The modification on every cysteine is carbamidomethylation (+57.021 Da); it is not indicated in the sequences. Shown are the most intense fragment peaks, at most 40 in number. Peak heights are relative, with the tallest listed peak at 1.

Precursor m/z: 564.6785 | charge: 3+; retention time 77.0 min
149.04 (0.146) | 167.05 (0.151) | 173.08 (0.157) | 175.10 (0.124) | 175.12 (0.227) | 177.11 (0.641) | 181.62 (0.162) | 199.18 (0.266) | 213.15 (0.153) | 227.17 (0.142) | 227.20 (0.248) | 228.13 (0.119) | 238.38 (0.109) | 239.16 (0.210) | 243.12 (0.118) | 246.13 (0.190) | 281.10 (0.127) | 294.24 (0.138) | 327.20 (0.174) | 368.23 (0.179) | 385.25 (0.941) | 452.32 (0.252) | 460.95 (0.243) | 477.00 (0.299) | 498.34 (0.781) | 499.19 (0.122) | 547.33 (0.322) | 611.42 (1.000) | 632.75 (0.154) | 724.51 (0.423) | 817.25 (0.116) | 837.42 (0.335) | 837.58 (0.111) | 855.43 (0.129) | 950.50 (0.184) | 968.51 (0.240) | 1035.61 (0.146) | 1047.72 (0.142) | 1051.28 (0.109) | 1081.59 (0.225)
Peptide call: EGGSWKPLLLIIPLR, 99%
Molecular formula: C81H134N20O19; Mass error: +0.2 ppm; Explained intensity: 56%; Bond coverage: 7 of 14; Protein: Cysteine protease (Atg4a, Q9VPW2); Location: 208-222; Protein's organism: Drosophila melanogaster; Stretches of unproven order: E1-K6, P7-L8, P13-L14
Identified fragments: 175.12 y1 | 199.18 internal LL-CO | 227.17 internal LL | 368.23 y3-NH3 | 385.25 y3 | 452.32 internal KPLL | 498.34 y4 | 499.19 b5-H2O | 611.42 y5 | 724.51 y6 | 837.42 b8-H2O | 855.43 b8 | 950.50 b9-H2O | 968.51 b9 | 1047.72 y9 | 1081.59 b10

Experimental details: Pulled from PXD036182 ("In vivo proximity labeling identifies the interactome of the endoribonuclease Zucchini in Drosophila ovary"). The sample originates from Drosophila melanogaster. Sample details: material: ovary; extract: streptavidin-enriched biotinylated peptides. Enzymatic digestion was performed using trypsin. Recorded with HCD fragmentation (instrument: Orbitrap Eclipse).